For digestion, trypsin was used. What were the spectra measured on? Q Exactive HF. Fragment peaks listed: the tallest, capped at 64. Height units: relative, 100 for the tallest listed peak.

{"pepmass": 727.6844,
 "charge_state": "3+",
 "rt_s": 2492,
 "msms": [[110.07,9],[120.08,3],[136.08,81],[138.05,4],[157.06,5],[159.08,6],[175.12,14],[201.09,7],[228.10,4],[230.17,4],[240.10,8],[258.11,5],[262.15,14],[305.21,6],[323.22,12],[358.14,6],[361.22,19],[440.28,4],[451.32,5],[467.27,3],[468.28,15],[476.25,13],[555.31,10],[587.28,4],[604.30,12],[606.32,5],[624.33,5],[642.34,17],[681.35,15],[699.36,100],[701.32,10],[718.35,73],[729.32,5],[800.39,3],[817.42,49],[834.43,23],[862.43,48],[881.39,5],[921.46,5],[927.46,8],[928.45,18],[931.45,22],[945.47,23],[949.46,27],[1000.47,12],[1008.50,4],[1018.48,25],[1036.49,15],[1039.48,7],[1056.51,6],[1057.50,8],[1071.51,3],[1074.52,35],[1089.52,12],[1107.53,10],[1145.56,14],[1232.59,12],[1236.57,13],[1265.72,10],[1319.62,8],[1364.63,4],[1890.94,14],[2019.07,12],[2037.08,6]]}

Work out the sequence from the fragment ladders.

Taking the precursor at m/z 727.6844 with its charge of 3+, we get a neutral mass of 2180.031 Da.

For the y series, read from the C-terminus and start from water plus a proton (19.018):
y1 175.12: +156.10 = R
y2 262.15: +87.03 = S
y3 361.22: +99.07 = V
y4 476.25: +115.03 = D
y5 604.30: +128.05 = Q
y6 718.35: +114.05 = N
y7 817.42: +99.07 = V
y8 945.47: +128.05 = Q
y9 1074.52: +129.05 = E
y10 1145.56: +71.04 = A
y11 1232.59: +87.03 = S
y12 1319.62: +87.03 = S
From the last y ion to the intact peptide (MH+): 861.42 = an open gap

b fragments, read from the N-terminus, starting with one proton (1.007):
b1 468.28: +467.27 = Y with the terminal +304.21
b2 555.31: +87.03 = S
b3 642.34: +87.03 = S
b4 699.36: +57.02 = G
b5 862.43: +163.07 = Y
b6 949.46: +87.03 = S
b7 1036.49: +87.03 = S
b8 1107.53: +71.04 = A
b9 1236.57: +129.04 = E
b10 1364.63: +128.06 = Q

The matching sequence is (tmtpro)-YSSGYSSAEQVNQDVSR, which has a calculated mass of 2180.031 Da.

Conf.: 99%
Fragment matches:
136.08,imm Y
159.08,internal-SA
175.12,y1
201.09,internal-AE
240.10,internal-EQ-H2O
258.11,internal-EQ
262.15,y2
305.21,cleaved tag
358.14,internal-NQD
361.22,y3
440.28,a1
468.28,b1
476.25,y4
555.31,b2
587.28,y5-NH3
604.30,y5
624.33,b3-H2O
642.34,b3
681.35,b4-H2O
699.36,b4
701.32,y6-NH3
718.35,y6
800.39,y7-NH3
817.42,y7
834.43,a5
862.43,b5
921.46,a6
927.46,y8-H2O
928.45,y8-NH3
931.45,b6-H2O
945.47,y8
949.46,b6
1008.50,a7
1018.48,b7-H2O
1036.49,b7
1056.51,y9-H2O
1057.50,y9-NH3
1074.52,y9
1089.52,b8-H2O
1107.53,b8
1145.56,y10
1232.59,y11
1236.57,b9
1319.62,y12
1364.63,b10